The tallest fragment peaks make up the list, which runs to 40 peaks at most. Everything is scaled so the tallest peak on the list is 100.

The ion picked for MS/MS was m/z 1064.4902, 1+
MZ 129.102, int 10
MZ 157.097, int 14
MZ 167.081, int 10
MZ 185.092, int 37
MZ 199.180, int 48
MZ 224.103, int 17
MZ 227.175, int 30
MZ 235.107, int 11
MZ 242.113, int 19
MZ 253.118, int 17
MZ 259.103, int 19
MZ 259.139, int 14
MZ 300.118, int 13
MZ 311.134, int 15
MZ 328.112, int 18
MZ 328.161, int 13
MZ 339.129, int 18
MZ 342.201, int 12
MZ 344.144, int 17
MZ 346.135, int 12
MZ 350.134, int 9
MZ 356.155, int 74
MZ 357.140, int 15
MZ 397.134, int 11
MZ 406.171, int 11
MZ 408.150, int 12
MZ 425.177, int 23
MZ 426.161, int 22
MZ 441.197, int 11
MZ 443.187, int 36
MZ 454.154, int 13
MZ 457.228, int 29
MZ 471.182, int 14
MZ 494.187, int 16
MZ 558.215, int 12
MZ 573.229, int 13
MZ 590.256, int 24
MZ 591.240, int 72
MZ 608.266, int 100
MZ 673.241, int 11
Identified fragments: 253.118 = y2, 608.266 = y6, 227.175 = b2, 342.201 = b3, 457.228 = b4, 235.107 = y2-H2O, 406.171 = y4-H2O, 494.187 = y5-NH3, 590.256 = y6-H2O, 591.240 = y6-NH3, 199.180 = a2, 224.103 = int. PSG-H2O, 242.113 = int. PSG, 259.103 = int. SGN, 300.118 = int. DPS, 328.112 = int. DDP, 344.144 = int. IDD, 346.135 = int. SGNS, 356.155 = int. PSGN, 357.140 = int. DPSG, 441.197 = int. IDDP, 443.187 = int. PSGNS
Peptide: IIDDPSGNSF, 0.90
Calculated mass: 1063.4822 Da
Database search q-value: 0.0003
Protein's organism: Homo sapiens
Measured neutral mass: 1063.483 Da
Stretches of unproven order: P5-N8, S9-F10

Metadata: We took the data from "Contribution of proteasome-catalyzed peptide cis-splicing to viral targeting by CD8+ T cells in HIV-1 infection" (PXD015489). Sample: Homo sapiens. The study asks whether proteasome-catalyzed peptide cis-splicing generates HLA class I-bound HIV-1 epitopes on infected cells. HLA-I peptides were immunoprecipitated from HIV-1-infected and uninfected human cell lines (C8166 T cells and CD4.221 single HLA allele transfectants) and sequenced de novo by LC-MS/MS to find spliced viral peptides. Sample details: strain: C8166; material: T cell line cells; treatment: uninfected; extract: HLA class I-bound peptides (W6/32 immunoprecipitation). There was no protease digestion in this experiment. MS instrument: Orbitrap Fusion Lumos.